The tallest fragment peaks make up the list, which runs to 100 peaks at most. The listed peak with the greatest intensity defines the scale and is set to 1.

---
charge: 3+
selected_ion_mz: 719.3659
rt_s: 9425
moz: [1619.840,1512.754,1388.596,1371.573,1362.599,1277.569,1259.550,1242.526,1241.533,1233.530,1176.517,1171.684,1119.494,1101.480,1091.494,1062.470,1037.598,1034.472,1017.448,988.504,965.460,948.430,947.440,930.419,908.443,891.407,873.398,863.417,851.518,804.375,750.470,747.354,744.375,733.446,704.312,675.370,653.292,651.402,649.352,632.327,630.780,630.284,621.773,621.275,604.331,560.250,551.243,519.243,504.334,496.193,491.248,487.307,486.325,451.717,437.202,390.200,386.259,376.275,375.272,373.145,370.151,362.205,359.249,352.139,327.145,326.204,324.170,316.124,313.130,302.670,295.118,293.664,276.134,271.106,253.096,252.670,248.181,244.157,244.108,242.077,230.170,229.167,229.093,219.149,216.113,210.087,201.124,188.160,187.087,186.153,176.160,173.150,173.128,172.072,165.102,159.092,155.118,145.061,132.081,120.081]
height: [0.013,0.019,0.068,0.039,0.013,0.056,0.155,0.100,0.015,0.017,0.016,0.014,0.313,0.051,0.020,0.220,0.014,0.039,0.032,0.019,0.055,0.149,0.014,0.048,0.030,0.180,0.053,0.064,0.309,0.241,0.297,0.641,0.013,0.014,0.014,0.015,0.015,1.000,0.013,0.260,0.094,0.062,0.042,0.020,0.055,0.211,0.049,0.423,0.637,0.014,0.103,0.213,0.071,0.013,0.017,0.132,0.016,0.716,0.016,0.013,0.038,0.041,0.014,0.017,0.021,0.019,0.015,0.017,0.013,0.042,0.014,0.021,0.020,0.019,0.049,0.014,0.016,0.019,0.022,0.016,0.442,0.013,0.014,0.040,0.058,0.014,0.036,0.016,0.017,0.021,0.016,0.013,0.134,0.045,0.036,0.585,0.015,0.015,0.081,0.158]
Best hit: [TMT6plex]-C[Carbamidomethyl]EIDGSGNGWTVFQK[TMT6plex] [0.99]
Modified residues: a TMT 6/10/11-plex tag on the N-terminus, carbamidomethylation on C1 and a TMT 6/10/11-plex tag on K15 | Calculated mass: 2155.0774 Da | Share of listed intensity explained: 81% | Protein: Fibrinogen gamma chain (FGG, P02679) | Location: 208-222 | Cleavage: one end was not made by the enzyme
Peaks accounted for:
376.275	y1
504.334	y2
252.670	y2 2+
651.402	y3
326.204	y3 2+
750.470	y4
851.518	y5
1037.598	y6
390.200	b1
519.243	b2
632.327	b3
747.354	b4
804.375	b5
891.407	b6
948.430	b7
1062.470	b8
1119.494	b9
359.249	y1-NH3
486.325	y2-H2O
487.307	y2-NH3
244.157	y2-NH3 2+
733.446	y4-NH3
1619.840	y13-H2O
873.398	b6-H2O
930.419	b7-H2O
1101.480	b9-H2O
362.205	a1
491.248	a2
604.331	a3
863.417	a6
1034.472	a8
1091.494	a9
145.061	int. GS
172.072	int. GN
173.128	int. TV-CO
201.124	int. TV
216.113	int. GW-CO
229.093	int. GNG
244.108	int. GW
276.134	int. FQ
316.124	int. GSGN
120.081	immonium F
159.092	immonium W
230.170	cleaved tag

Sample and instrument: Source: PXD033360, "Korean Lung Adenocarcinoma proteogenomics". Derived from Homo sapiens. Sample conditions: material: lung tissue; clinical group: never-smoker lung adenocarcinoma without EGFR or ALK alteration; extract: tryptic peptides, high-pH reversed-phase fraction, global proteome; fraction: 21. Proteins were proteolysed with trypsin. These are HCD spectra acquired on Q Exactive.